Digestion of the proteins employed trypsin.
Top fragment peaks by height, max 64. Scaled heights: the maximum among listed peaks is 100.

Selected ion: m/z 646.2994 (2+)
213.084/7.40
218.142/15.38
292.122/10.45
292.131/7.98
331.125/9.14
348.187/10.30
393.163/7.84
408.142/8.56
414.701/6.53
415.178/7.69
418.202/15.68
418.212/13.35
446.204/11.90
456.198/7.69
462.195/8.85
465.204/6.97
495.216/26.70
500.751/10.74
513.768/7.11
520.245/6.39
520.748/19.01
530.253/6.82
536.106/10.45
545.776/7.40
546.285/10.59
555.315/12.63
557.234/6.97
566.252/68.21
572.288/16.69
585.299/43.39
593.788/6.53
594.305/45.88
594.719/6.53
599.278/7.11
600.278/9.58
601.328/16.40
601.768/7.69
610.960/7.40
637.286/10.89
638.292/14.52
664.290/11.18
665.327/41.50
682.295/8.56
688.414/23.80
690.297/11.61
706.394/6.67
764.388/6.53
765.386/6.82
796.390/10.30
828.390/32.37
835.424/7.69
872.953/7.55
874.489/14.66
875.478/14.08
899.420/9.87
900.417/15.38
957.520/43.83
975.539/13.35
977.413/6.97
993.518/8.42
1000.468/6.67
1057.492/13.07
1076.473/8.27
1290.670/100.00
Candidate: AYGTAYVAM(ox)NSK - firm
Mods: oxidation on M9; Molecular formula: C56H86N14O19S; Monoisotopic mass: 1290.5914 Da; Intensity explained: 33%; Cleavages seen: 8 of 11; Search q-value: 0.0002; Precursor neutral mass: 1290.584 Da
Peak identities:
b3 292.131
y3 348.187
y7^2 414.701
b5-H2O 446.204
y4 495.216
y9^2 500.751
y10-H2O^2 520.245
y10-NH3^2 520.748
y5 566.252
y6-CH4SO 601.328
y11-H2O^2 601.768
precursor-H2O^2 637.286
y6 665.327
y7-CH4SO 764.388
y7 828.390
y8-CH4SO 835.424
y8 899.420
y9 1000.468
y10 1057.492